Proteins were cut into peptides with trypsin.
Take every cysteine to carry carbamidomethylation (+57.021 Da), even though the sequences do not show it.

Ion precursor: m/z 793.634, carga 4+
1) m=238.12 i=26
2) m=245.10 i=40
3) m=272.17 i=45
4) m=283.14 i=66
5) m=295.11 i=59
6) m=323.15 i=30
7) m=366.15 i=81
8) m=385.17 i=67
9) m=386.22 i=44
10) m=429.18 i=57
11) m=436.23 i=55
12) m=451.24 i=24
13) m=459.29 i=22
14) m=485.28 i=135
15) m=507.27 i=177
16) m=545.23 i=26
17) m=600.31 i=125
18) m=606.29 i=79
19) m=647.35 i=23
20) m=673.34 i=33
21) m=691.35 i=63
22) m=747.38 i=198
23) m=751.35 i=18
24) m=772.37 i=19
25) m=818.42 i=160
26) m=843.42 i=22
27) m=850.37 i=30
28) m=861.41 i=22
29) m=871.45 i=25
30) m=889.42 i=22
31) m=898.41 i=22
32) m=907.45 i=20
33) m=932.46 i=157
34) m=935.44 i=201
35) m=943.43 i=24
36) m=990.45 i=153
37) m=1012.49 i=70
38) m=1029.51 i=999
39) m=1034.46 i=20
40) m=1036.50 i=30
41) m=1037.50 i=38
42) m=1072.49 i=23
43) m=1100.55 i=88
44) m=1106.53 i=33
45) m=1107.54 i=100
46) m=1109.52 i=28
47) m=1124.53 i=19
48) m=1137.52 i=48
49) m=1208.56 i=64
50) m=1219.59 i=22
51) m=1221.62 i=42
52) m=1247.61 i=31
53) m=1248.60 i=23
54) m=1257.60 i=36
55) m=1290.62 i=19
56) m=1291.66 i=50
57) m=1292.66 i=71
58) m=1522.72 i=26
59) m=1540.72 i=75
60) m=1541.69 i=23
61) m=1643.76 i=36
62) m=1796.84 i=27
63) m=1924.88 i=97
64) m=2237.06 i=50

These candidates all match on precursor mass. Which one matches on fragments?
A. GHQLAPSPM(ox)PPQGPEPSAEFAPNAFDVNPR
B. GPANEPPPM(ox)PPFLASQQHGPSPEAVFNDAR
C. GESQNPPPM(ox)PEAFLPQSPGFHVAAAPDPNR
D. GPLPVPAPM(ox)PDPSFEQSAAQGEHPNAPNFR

A, peptide GHQLAPSPM(ox)PPQGPEPSAEFAPNAFDVNPR. Per candidate, the matched b and y ions number 19 for A, 1 for B, 1 for C and 1 for D.

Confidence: firm
Ion assignments:
y2: 272.17
y3: 386.22
y4: 485.28
y5: 600.31
y6: 747.38
y7: 818.42
y8: 932.46
y9: 1029.51
y10: 1100.55
y11: 1247.61
y21: 2237.06
b3: 323.15
b4: 436.23
b5: 507.27
b7: 691.35
b9: 935.44
b12: 1257.60
b15: 1540.72
b19: 1924.88
y9-NH3: 1012.49
b7-H2O: 673.34
b18-H2O^2+: 889.42
a9: 907.45
int(PM(ox)): 245.10
int(PQG): 283.14
int(EPSA): 385.17
int(PSPM(ox)): 429.18
int(PPQGPE): 606.29